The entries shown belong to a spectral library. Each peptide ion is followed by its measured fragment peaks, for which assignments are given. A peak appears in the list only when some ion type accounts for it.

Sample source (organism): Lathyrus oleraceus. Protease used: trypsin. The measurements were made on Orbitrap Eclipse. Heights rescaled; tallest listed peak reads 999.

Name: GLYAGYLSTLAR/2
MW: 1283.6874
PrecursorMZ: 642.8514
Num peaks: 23
136.075 720 Y immonium
143.117 149 a2
171.112 30 b2
175.118 81 y1
207.112 143 YA-CO internal
235.107 74 YA internal
246.156 34 y2
292.129 91 YAG internal
334.176 223 b3
359.242 19 y3
377.219 37 a4
405.213 43 b4
434.239 52 a5
460.288 69 y4
462.237 24 b5
547.320 292 y5
633.849 45 prec-H2O++
660.404 359 y6
823.468 254 y7
862.473 23 y8-H2O
880.488 999 y8
951.526 716 y9
1114.589 158 y10
ID confidence: 0.99

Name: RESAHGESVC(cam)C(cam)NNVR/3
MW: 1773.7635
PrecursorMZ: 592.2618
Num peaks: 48
110.071 184 H immonium
133.042 29 C(cam) immonium
175.119 81 y1
187.071 21 GE internal
256.092 26 GES-H2O internal
274.104 40 GES internal
274.187 37 y2
291.143 360 b5++
319.654 308 b6++
373.181 20 b3
384.176 529 b7++
388.231 40 y3
411.672 119 y6++
416.226 92 a4
418.687 526 b8-H2O++
427.692 537 b8++
444.221 356 b4
461.206 27 y7++
468.221 144 b9-H2O++
477.227 69 b9++
502.274 104 y4
549.153 20 C(cam)C(cam)NN internal
553.287 57 a5
557.242 53 b10++
581.280 240 b5
586.260 231 prec-H2O+++
638.305 42 b6
645.278 25 y5-NH3
662.305 359 y5
666.283 52 y11++
694.282 24 b12++
739.349 33 a7
751.301 41 b13++
767.344 82 b7
805.309 70 y6-NH3
822.336 999 y6
826.380 22 a8
836.365 48 b8-H2O
854.376 73 b8
921.404 247 y7
925.452 78 a9
953.445 85 b9
990.426 25 y8-H2O
991.404 21 y8-NH3
1008.436 445 y8
1137.478 112 y9
1176.490 32 y10-H2O
1194.501 250 y10
ID confidence: 0.99

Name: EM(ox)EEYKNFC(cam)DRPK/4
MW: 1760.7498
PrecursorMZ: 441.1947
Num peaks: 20
120.080 999 F immonium
129.101 491 y1-H2O
130.085 136 y1-NH3
133.042 51 C(cam) immonium
136.075 333 Y immonium
147.112 190 y1
213.086 52 b2-CH4SO
244.165 82 y2
259.074 131 b2-H2O
400.266 90 y3
411.699 95 y6++
468.721 96 y7++
497.283 52 y4-H2O
515.292 183 y4
532.767 93 y8++
614.297 123 y9++
658.302 61 y5-NH3
675.322 261 y5
822.392 118 y6
936.432 126 y7
ID confidence: 0.99

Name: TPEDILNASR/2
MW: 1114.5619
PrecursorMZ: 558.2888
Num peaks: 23
84.044 85 E-H2O immonium
86.096 139 L/I immonium
102.055 71 E immonium
171.113 238 a2
175.119 100 y1
199.108 295 b2
227.103 154 PE internal
328.150 48 b3
333.188 72 y3
342.131 219 PED internal
443.178 178 b4
447.232 285 y4
455.213 75 PEDI internal
498.760 56 y9-H2O++
507.766 809 y9++
528.267 48 a5
556.264 53 b5
560.316 524 y5
673.400 343 y6
788.434 999 y7
899.459 73 y8-H2O
917.468 584 y8
1014.520 75 y9
ID confidence: 0.99

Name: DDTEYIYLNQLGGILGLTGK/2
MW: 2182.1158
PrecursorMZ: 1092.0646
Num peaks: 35
129.101 122 y1-H2O
136.075 140 Y immonium
147.113 83 y1
204.133 197 y2
213.087 86 TE-H2O internal
231.061 75 b2
231.098 108 TE internal
249.159 116 YI-CO internal
277.155 129 YI internal
293.114 78 EY internal
305.182 472 y3
314.098 175 b3-H2O
332.110 246 b3
394.163 173 TEY internal
418.268 127 y4
443.141 440 b4-H2O
461.152 501 b4
475.290 468 y5
588.371 561 y6
596.222 117 a5
606.203 289 b5-H2O
624.216 560 b5
719.294 146 b6-H2O
737.301 299 b6
758.472 250 y8
815.500 827 y9
900.365 142 b7
928.580 455 y10
1039.618 120 y11-NH3
1056.639 245 y11
1170.684 758 y12
1266.735 114 y13-NH3
1283.770 514 y13
1446.834 999 y14
1559.907 207 y15
ID confidence: 0.99